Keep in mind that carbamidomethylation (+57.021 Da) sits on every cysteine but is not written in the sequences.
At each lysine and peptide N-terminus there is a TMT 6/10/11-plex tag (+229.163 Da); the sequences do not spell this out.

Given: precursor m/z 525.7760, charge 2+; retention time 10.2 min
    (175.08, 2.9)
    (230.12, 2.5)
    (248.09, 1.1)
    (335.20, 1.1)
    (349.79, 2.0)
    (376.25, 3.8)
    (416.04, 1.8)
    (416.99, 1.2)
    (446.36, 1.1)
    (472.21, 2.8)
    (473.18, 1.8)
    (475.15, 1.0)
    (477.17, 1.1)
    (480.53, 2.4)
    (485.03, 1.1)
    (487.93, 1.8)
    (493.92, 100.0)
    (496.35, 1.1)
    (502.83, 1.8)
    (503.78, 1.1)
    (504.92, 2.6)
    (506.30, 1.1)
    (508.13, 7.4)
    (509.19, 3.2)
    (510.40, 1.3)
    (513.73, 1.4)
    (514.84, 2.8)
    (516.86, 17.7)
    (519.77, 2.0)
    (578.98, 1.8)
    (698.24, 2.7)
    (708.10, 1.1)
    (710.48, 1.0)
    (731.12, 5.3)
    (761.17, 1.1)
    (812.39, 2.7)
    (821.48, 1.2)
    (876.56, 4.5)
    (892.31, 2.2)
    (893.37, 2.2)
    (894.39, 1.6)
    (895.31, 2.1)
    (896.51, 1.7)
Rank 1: IEAAM(ox)DR - 90%
PTMs: oxidation on M5; Formula: C40[13C]4H76N11[15N]O15S; Calculated monoisotopic mass: 1049.5378 Da; Precursor error: -0.4 ppm; Intensity explained: 19%; Backbone bonds with an ion: 3 of 6; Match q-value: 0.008; Protein match: Afadin (AFDN, P55196); Protein positions: 1292-1298; Neutral mass: 1049.537 Da
Matched peaks: 175.08: y1 | 508.13: y4 | 472.21: b2 | 876.56: b6 | 516.86: prec-H2O²⁺ | 509.19: y4+i

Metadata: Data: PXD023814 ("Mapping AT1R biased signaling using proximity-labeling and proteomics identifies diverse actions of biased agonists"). Taxon: Homo sapiens. The sample: material: cells (streptavidin-enriched proximity-labeled proteins); genotype: doxycycline-inducible AT1R-APEX overexpression; extract: biotin-streptavidin enrichment; method: TMT multiplexed labeling, Orbitrap. Proteolytic enzyme: trypsin. Spectra were acquired by CID fragmentation. The fragment scans are low resolution (about ±0.5 m/z).